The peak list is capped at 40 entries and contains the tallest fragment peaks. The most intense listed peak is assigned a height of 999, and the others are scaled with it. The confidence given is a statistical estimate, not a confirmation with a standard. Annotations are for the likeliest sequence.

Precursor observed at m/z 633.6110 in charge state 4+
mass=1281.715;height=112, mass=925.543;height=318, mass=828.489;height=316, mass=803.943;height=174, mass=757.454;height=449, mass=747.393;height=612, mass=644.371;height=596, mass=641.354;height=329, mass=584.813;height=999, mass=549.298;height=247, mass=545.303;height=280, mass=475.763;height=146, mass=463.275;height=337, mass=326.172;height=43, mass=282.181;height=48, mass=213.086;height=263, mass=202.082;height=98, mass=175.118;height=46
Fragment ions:
175.12  y1 +R
545.30  y4 +EQL
644.37  y5 +V
757.45  y6 +I
828.49  y7 +A
925.54  y8 +P
463.28  y8^2
475.76  b8^2
549.30  b9^2 +F
584.81  b10^2 +A
1281.72  b11 +L
641.35  b11^2
747.39  b13^2 +PD
803.94  b14^2 +L
213.09  PD internal
282.18  PAI internal
326.17  LPD internal
Suggested sequence: LRPAIDHFFALPDLPAIVEQLR, firm, 99%
Mods: none
Theoretical neutral mass: 2530.4060 Da
Precursor mass error: +3.5 ppm
Cleavages seen: 11 of 21
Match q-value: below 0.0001
From protein: 3-hydroxyisobutyryl-CoA hydrolase (PP_3491, Q88H70)
Position in protein: 238-259
Protein's organism: Pseudomonas putida
Residues whose order the peaks leave open: L1-F8, P12-D13, E19-L21

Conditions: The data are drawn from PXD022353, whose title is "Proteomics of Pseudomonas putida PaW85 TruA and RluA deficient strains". Organism: Pseudomonas putida KT2440. Experimental condition: strain: PaW85 (KT2440 isogenic); material: whole cells; genotype: wild type; medium: M9 glucose + casamino acids; time: mid-log phase. Peptides were generated by digestion with trypsin. The instrument used was LTQ Orbitrap XL.